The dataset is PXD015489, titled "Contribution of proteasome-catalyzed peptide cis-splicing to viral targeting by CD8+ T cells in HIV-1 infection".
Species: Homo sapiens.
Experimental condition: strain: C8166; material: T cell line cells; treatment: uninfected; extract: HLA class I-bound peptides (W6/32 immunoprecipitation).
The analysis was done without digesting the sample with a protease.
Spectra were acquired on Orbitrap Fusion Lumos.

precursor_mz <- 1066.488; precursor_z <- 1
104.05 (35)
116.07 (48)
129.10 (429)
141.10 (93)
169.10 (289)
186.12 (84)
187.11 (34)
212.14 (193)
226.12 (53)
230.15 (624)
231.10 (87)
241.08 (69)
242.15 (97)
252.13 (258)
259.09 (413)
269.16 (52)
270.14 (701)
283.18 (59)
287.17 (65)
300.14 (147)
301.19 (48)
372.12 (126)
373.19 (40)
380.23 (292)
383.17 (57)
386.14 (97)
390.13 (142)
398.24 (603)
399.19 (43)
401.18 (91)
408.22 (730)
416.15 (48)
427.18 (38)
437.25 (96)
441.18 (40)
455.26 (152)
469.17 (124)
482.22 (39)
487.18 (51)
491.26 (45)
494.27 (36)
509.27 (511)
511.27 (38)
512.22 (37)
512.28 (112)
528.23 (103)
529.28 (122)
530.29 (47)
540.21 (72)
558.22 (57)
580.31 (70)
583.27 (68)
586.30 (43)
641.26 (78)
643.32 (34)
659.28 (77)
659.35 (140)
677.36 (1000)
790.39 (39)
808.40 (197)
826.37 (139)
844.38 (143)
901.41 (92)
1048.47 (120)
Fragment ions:
408.22,y4
509.27,y5
580.31,y6
677.36,y7
808.40,y8
259.09,b2
390.13,b3
487.18,b4
558.22,b5
844.38,b8
901.41,b9
491.26,y5-H2O
659.35,y7-H2O
790.39,y8-H2O
540.21,b5-H2O
641.26,b6-H2O
826.37,b8-H2O
231.10,a2
1048.47,prec-H2O
141.10,int(PA-CO)
169.10,int(PA)
186.12,int(KG)
212.14,int(TK-H2O)
230.15,int(TK)
252.13,int(PAT-H2O)
269.16,int(TKG-H2O)
270.14,int(PAT)
283.18,int(ATK-H2O)
287.17,int(TKG)
300.14,int(MPA)
301.19,int(ATK)
398.24,int(PATK)
401.18,int(MPAT)
455.26,int(PATKG)
512.28,int(PATKGG)
104.05,imm M
Peptide candidates:
- EEMPATKGGF - 0.99
Formula: C46H71N11O16S
Intensity explained: 77%
Cleavages seen: 7 of 9
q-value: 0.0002
Source protein: Nuclear pore complex protein Nup153 (NUP153, P49790)
Location: 1073-1082
Order taken from the database: K7-G8